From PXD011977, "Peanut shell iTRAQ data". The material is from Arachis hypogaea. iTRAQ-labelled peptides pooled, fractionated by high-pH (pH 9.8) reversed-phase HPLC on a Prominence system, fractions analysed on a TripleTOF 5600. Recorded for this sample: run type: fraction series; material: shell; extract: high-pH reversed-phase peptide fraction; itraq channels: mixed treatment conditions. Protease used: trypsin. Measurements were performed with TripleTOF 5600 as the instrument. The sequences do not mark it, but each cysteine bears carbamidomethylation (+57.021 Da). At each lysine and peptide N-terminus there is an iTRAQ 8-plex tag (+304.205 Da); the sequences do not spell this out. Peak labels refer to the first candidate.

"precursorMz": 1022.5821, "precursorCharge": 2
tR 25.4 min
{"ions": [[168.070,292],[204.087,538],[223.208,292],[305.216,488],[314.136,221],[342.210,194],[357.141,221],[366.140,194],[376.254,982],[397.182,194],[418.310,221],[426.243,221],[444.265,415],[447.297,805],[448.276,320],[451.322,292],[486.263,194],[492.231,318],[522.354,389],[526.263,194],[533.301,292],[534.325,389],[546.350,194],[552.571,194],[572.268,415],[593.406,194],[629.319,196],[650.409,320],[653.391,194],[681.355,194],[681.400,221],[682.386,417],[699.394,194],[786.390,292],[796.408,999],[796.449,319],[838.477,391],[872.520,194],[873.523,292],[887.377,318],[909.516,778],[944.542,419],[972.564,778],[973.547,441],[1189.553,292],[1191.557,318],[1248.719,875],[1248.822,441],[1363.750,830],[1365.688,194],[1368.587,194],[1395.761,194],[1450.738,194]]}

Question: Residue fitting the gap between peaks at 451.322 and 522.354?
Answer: A gap of 71.032 fits alanine (A), residue mass 71.037.

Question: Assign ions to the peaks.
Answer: 451.32: y1, 522.35: y2, 650.41: y4, 838.48: y6, 1363.75: y11, 682.39: y11++, 376.25: b1, 534.33: b3, 681.40: b4, 796.41: b5, 909.52: b6, 653.39: a4

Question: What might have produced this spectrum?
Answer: AASFN[+0.9840]IIPSSTGAAK, probability 0.95

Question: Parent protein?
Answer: Glyceraldehyde-3-phosphate dehydrogenase (Ahy_A10g050542, A0A445B9L1), residues 205 to 219; the same sequence is also encoded elsewhere (other genes: 5).

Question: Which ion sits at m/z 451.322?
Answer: Assignment for m/z 451.322: y1, i.e. the last residue (K), charge 1+.